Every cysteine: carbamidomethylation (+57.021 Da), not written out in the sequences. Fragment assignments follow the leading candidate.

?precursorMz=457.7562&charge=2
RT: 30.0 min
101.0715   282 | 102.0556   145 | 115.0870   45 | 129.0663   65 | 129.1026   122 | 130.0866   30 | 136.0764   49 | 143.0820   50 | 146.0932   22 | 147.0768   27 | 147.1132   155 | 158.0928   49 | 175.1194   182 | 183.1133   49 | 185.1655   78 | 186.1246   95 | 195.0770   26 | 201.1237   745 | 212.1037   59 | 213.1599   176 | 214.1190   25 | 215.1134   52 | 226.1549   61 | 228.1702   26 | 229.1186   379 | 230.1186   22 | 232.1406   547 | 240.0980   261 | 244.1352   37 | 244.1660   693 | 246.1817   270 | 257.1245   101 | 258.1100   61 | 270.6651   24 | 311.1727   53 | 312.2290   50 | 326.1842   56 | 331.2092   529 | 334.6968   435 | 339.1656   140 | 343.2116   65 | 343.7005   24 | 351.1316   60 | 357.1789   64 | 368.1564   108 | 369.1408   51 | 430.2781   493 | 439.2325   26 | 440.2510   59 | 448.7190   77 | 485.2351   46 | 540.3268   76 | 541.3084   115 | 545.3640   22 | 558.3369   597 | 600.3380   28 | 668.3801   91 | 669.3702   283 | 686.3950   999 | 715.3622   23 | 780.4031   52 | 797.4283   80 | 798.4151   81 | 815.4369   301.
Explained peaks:
ion	m/z
Q immonium	101.0715
E immonium	102.0556
y1-NH3+	158.0928
y1+	175.1194
a2+	201.1237
y2-NH3+	215.1134
b2+	229.1186
y2+	232.1406
int(EQ-H2O)	240.0980
int(QQ)	257.1245
int(EQ)	258.1100
y3+	331.2092
b3-H2O+	339.1656
y6++	343.7005
b3+	357.1789
y4+	430.2781
b4+	485.2351
y5-NH3+	541.3084
y5+	558.3369
y6-NH3+	669.3702
y6+	686.3950
y7-H2O+	797.4283
y7-NH3+	798.4151
y7+	815.4369
Hits:
1. VEQQVVGR: almost certain, 99%
Calculated mass: 913.4981 Da
Precursor error: -0.3 ppm
Explained intensity: 65%
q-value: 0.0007
Species: Gallus gallus
Observed mass: 913.498 Da
Order not fixed by the main ion series: none

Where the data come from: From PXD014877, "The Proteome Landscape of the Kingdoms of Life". The sample: organism: Gallus gallus; fraction: high-pH fraction 7. Digestion enzyme: trypsin. The fragmentation method was HCD, and the measurements were made on Q Exactive.